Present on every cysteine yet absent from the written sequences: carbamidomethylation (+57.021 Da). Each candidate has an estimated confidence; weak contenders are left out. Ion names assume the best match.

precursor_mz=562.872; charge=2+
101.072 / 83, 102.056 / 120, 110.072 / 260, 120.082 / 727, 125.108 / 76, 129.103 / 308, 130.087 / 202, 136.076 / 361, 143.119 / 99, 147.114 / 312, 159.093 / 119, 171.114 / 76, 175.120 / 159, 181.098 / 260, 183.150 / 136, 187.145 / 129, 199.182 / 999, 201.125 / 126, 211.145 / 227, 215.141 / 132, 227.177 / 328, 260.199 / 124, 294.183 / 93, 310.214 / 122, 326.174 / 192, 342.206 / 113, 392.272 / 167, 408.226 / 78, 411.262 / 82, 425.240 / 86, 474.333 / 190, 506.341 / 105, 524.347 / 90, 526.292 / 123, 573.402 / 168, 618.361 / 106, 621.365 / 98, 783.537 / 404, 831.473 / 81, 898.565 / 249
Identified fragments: 147.114 y1, 260.199 y2, 474.333 y4, 573.402 y5, 783.537 y7, 392.272 y7++, 898.565 y8, 227.177 b2, 342.206 b3, 129.103 y1-H2O, 130.087 y1-NH3, 199.182 a2, 183.150 internal-PL-CO, 187.145 internal-TL-CO, 201.125 internal-VT, 211.145 internal-PL, 215.141 internal-TL, 310.214 internal-PLV, 326.174 internal-LDP, 411.262 internal-PLVT, 425.240 internal-DPLV, 524.347 internal-PLVTL
Leading candidate: LLDPLVTLLK
Conf.: very high
Chemical formula: C54H97N11O14; Intensity explained: 62%; From protein: Nan1p (NAN1, Q5AFB9); Position in protein: 440-449; Organism: Candida albicans; Measured neutral mass: 1123.729 Da; Order taken from the database: P4-L5, T7-L8

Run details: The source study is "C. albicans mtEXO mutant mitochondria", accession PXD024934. The specimen is from Candida albicans. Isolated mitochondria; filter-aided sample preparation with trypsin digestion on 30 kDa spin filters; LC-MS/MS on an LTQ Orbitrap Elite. The protease here was trypsin. Measured on LTQ Orbitrap Elite (HCD).